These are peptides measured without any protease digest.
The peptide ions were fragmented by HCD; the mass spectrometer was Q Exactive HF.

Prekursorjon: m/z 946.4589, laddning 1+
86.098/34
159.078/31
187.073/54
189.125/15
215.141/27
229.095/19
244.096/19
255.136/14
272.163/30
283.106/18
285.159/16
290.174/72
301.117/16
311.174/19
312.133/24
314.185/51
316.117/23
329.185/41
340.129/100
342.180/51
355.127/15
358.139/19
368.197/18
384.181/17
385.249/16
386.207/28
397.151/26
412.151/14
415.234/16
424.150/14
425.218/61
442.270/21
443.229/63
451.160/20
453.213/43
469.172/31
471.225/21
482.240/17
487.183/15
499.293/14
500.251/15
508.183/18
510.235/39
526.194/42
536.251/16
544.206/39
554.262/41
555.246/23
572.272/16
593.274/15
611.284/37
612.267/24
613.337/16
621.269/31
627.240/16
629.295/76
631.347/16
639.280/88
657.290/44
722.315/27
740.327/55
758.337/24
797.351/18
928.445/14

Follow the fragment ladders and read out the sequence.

With a charge of 1+, the precursor at m/z 946.4589 amounts to 945.452 Da as a neutral molecule.

Reading the y ions from the C-terminus, with water plus a proton (19.018) as the start:
y2 189.125: +170.107 = a gap that could be A + V, or G + L/I
y3 290.174: +101.049 = T
y? 631.347: +341.173 = a gap of unknown composition
Subtract the last y ion from the whole peptide (MH+): 315.11 = a gap that could be E + W

The b series is read from the N-terminus and starts from a proton (1.007):
b? 187.073: +186.066 = a gap that could be W, or A + D, or E + G
b? 316.117: +129.044 = E
b? 487.183: +171.066 = a gap that could be G + N
b? 544.206: +57.023 = G
b? 657.290: +113.084 = L/I
b? 758.337: +101.047 = T
End of the b ladder to MH+ - H2O: 170.11 = a gap that could be A + V, or G + L/I

Result: {186.066}E{171.066}GLT{170.107}, incomplete where a mass is shown. Leu and Ile weigh the same, so both are written L.

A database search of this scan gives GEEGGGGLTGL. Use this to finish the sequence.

186.066 = GE (calculated 186.064)
171.066 = GGG (calculated 171.064)
170.107 = GL (calculated 170.106)
The peptide's calculated mass is 945.440 Da.

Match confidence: 99%
Peak labels:
86.10 imm(L/I)
159.08 a2+
187.07 b2+
189.13 y2+
229.10 int. GGGG
244.10 int. EGG
272.16 y3-H2O+
285.16 int. GGGL
290.17 y3+
301.12 int. EGGG
316.12 b3+
329.19 int. GGLT
385.25 y4-H2O+
412.15 b5-H2O+
442.27 y5-H2O+
469.17 b6-H2O+
487.18 b6+
499.29 y6-H2O+
526.19 b7-H2O+
544.21 b7+
613.34 y8-H2O+
629.30 a8+
631.35 y8+
639.28 b8-H2O+
657.29 b8+
740.33 b9-H2O+
758.34 b9+
797.35 b10-H2O+
928.45 precursor-H2O+